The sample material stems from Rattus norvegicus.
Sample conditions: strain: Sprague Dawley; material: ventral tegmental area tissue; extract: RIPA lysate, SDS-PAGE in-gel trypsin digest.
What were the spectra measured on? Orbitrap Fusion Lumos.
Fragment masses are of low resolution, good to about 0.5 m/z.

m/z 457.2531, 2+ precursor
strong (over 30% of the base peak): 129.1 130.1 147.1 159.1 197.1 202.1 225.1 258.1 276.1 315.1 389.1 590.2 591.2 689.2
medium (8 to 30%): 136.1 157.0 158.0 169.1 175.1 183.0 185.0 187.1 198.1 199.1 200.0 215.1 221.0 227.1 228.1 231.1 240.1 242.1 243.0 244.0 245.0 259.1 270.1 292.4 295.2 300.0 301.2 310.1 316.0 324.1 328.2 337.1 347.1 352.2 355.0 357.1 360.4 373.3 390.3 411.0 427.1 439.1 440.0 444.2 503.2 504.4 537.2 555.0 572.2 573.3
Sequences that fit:
1. [-17.0265]-QIVSNLEK | low
2. [-17.0265]-QLVSNLEK | low
Leucine and isoleucine cannot be told apart here.
Observed mass: 912.492 Da
Explained peaks (top candidate):
147.1  y1
276.1  y2
389.1  y3
503.2  y4
590.2  y5
689.2  y6
225.1  b2
324.1  b3
129.1  y1-H2O
572.2  y5-H2O
573.3  y5-NH3
197.1  a2
591.2  y5 isotope